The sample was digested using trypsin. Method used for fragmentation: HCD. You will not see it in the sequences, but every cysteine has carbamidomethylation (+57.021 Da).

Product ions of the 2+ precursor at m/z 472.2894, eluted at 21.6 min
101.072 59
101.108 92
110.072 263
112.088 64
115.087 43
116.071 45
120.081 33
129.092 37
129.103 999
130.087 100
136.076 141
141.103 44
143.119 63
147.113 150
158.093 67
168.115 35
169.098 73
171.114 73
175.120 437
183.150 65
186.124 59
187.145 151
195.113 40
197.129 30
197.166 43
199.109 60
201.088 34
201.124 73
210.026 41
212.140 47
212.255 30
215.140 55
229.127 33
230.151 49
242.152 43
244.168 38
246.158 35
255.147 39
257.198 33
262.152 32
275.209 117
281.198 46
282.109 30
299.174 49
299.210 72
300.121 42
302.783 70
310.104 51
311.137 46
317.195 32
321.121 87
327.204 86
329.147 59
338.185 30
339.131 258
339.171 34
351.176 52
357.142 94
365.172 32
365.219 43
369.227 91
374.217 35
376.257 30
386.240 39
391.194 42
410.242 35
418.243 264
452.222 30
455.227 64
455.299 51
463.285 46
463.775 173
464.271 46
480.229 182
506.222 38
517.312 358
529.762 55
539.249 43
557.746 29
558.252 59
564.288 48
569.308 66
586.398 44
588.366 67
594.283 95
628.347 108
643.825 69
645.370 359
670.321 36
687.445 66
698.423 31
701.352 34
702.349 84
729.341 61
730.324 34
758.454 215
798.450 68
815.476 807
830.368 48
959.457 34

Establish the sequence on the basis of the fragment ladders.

The 2+ precursor ion, m/z 472.2894, has neutral mass 942.564 Da.

Reading from the C-terminal end, the y series starts at water plus a proton (19.018):
y1 175.120: +156.102 = R
y2 246.158: +71.038 = A
y3 317.195: +71.037 = A
y4 418.243: +101.048 = T
y5 517.312: +99.069 = V
y6 645.370: +128.058 = Q
y7 758.454: +113.084 = L/I
y8 815.476: +57.022 = G
MH+ exceeds the last y ion by 128.10, corresponding to K

We read the b series from the N-terminus, starting from a proton (1.007):
b2 186.124: +185.117 = possibly G + K (order not shown)
b3 299.210: +113.086 = L/I
b? 698.423: +399.213 = an unresolved gap
Delta mass, final b ion to full peptide (MH+ minus water): 227.14 = possibly A + R, or L/I + N, or Q + V (order not shown)

Record: peptide KGLQVTAAR, matched; mass 942.561 Da, calculated. Caveat: nothing in these steps tells L from I.

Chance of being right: 99%
Fragment assignments:
| m/z | ion |
|---|---|
| 175.120 | y1 |
| 246.158 | y2 |
| 317.195 | y3 |
| 418.243 | y4 |
| 517.312 | y5 |
| 645.370 | y6 |
| 758.454 | y7 |
| 815.476 | y8 |
| 186.124 | b2 |
| 299.210 | b3 |
| 698.423 | b7 |
| 158.093 | y1-NH3 |
| 628.347 | y6-NH3 |
| 798.450 | y8-NH3 |
| 168.115 | b2-H2O |
| 169.098 | b2-NH3 |
| 281.198 | b3-H2O |
| 410.242 | b4-NH3 |
| 101.108 | a1 |
| 463.285 | p-H2O^2+ |
| 463.775 | p-NH3^2+ |
| 299.174 | internal GLQ |
| 101.072 | imm(Q) |
| 112.088 | imm(R-NH3) |